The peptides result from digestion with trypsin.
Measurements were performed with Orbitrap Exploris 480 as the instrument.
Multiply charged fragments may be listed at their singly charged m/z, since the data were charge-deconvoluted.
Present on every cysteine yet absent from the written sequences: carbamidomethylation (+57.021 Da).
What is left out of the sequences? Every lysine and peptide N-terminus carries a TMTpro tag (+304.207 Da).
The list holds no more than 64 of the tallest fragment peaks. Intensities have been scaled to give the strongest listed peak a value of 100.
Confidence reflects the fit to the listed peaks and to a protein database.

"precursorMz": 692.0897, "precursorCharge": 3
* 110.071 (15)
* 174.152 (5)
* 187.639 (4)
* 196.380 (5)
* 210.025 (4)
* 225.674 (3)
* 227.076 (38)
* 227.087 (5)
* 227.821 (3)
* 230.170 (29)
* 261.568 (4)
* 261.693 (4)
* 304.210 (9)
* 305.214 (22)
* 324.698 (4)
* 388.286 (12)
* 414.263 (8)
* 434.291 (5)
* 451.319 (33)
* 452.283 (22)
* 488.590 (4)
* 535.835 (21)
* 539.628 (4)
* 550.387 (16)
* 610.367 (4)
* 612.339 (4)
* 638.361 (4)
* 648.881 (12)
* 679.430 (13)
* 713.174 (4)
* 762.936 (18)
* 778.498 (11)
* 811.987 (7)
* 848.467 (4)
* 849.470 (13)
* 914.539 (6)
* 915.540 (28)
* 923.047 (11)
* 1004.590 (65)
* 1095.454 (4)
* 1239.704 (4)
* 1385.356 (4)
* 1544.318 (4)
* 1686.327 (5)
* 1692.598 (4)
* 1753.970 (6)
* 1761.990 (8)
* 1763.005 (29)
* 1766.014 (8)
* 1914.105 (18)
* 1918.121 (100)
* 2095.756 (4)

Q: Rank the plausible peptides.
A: FWKPEVEVK (99%)

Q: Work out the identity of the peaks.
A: 451.319 is y1 | 550.387 is y2 | 679.430 is y3 | 778.498 is y4 | 1004.590 is y6 | 811.987 is y8^2 | 452.283 is b1 | 638.361 is b2 | 535.835 is b3^2 | 648.881 is b5^2 | 762.936 is b7^2 | 434.291 is y1-NH3 | 610.367 is a2 | 305.214 is whole tag

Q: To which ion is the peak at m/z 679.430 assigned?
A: Peak m/z 679.430 -> y3: the last 3 residues (EVK), charge 1+.

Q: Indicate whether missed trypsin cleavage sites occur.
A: No, none.

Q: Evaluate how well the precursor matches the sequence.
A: Against the calculated m/z of 692.0888, the error is +1.4 ppm.

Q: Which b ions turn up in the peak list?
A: b1, b2, b3, b5 and b7.